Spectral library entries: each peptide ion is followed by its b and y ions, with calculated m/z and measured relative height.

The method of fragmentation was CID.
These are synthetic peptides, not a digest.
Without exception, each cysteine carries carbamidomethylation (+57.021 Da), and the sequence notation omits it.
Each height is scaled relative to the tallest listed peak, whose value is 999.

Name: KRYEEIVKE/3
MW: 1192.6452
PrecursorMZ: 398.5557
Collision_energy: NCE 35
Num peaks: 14
148.060 736 y1+
244.658 158 y4++
276.155 368 y2+
289.158 105 b4++
353.680 263 b5++
375.224 946 y3+
410.222 158 b6++
455.232 105 y7++
459.756 210 b7++
488.308 579 y4+
533.282 999 y8++
617.350 263 y5+
819.436 105 b6+
918.504 315 b7+

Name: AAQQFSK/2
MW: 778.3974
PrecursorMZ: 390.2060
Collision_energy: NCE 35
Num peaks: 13
143.081 270 b2+
147.113 90 y1+
234.145 200 y2+
271.140 80 b3+
319.169 889 y5++
354.687 210 y6++
381.213 629 y3+
399.199 20 b4+
509.272 500 y4+
546.267 130 b5+
633.299 110 b6+
637.330 999 y5+
708.367 70 y6+

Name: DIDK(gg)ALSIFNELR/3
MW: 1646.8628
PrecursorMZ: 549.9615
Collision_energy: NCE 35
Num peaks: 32
175.119 90 y1+
209.126 20 y3++
229.118 170 b2+
288.203 190 y2+
293.645 10 b4++
329.164 10 b5++
339.682 290 y5++
344.145 40 b3+
385.706 250 b6++
396.224 230 y6++
417.246 210 y3+
429.222 200 b7++
439.740 380 y7++
485.764 689 b8++
496.282 120 y8++
531.289 979 y4+
531.801 859 y9++
559.298 70 b9++
586.283 70 b4+
616.320 60 b10++
657.320 140 b5+
678.357 999 y5+
680.841 200 b11++
710.383 390 y11++
737.383 210 b12++
766.925 50 y12++
770.404 220 b6+
791.441 70 y6+
857.436 430 b7+
878.473 130 y7+
970.520 160 b8+
1117.589 20 b9+

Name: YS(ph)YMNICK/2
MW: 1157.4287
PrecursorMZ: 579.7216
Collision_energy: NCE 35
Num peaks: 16
267.639 80 y4++
307.143 440 y2+
331.069 420 b2+
333.159 50 y5++
414.691 240 y6++
420.228 480 y3+
494.132 440 b3+
498.190 260 y7++
534.270 999 y4+
625.173 200 b4+
665.311 609 y5+
739.216 260 b5+
828.374 709 y6+
852.300 140 b6+
995.373 250 y7+
1012.330 170 b7+

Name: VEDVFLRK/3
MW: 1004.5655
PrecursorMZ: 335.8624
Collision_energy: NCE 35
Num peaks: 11
147.113 10 y1+
229.118 100 b2+
282.187 30 y4++
303.214 20 y2+
344.145 30 b3+
389.235 659 y6++
416.298 70 y3+
430.237 10 b7++
443.214 10 b4+
453.756 999 y7++
563.366 50 y4+

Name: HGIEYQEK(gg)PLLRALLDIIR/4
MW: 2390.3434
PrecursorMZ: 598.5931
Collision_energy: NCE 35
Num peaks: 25
308.172 10 b3+
371.745 20 y6++
401.287 50 y3+
431.619 60 y11+++
437.214 80 b4+
485.314 10 y8++
512.331 90 y12+++
516.314 30 y4+
541.856 60 y9++
550.262 130 b8++
555.345 20 y13+++
588.325 10 b14+++
626.019 10 b15+++
629.398 40 y5+
646.924 999 y11++
652.386 70 y15+++
664.362 40 b16+++
711.872 10 b11++
728.336 70 b6+
733.095 10 y17+++
752.102 40 y18+++
767.993 130 y12++
832.515 80 y13++
857.379 60 b7+
896.544 20 y14++

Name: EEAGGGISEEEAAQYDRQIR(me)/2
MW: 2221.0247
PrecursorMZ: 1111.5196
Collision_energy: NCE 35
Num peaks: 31
430.277 20 y3+
586.378 480 y4+
614.278 20 b7+
632.326 90 y10++
696.847 220 y11++
701.310 30 b8+
804.884 50 y13++
830.353 30 b9+
861.426 40 y14++
864.469 10 y6+
889.937 80 y15++
896.885 20 b17++
918.448 100 y16++
946.958 100 y17++
959.395 30 b10+
960.914 20 b18++
982.477 999 y18++
992.527 10 y7+
1017.456 20 b19++
1046.998 350 y19++
1063.564 30 y8+
1088.438 30 b11+
1134.601 80 y9+
1159.475 30 b12+
1230.512 40 b13+
1263.644 40 y10+
1358.571 40 b14+
1392.687 30 y11+
1636.661 110 b16+
1792.762 20 b17+
1920.821 20 b18+

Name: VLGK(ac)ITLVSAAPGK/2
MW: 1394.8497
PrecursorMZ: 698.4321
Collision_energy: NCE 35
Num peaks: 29
204.134 30 y2+
213.160 30 b2+
270.181 20 b3+
301.187 959 y3+
372.224 360 y4+
440.287 410 b4+
443.261 160 y5+
512.824 30 b10++
530.293 659 y6+
548.342 20 b11++
553.371 509 b5+
563.845 60 y11++
592.356 160 y12++
596.869 30 b12++
629.362 430 y7+
648.898 50 y13++
654.419 180 b6+
742.446 210 y8+
767.503 260 b7+
843.493 999 y9+
866.571 460 b8+
953.603 90 b9+
956.578 899 y10+
1024.640 180 b10+
1095.677 969 b11+
1126.683 40 y11+
1183.704 340 y12+
1192.730 10 b12+
1249.751 50 b13+